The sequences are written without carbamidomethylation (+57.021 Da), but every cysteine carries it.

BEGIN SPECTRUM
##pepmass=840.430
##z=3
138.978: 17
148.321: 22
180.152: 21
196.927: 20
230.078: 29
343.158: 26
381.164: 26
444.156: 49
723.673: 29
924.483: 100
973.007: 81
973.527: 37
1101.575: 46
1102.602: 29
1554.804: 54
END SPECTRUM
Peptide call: DNMTIPPPVPNEIPVHVGDQPPR
Estimated confidence: about even
Observed mass: 2518.268 Da
Annotated peaks: 1101.575 y10; 1554.804 y14; 924.483 y17 2+; 973.007 y18 2+; 230.078 b2; 444.156 b4-H2O

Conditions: Species listed for the study: Spodoptera frugiperda and Trichoplusia ni. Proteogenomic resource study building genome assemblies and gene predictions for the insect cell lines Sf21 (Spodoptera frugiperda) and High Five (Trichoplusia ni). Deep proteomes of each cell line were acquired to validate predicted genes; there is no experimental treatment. Recorded for this sample: strain: High Five; material: cells; extract: tryptic peptides, high pH reversed-phase prefractionated; method: MaxQuant Andromeda peak list, HCD FTMS. The protein sample was treated with trypsin for digestion. Peaks come from MaxQuant's processed lists, in which most multiply charged fragments are given as 1+.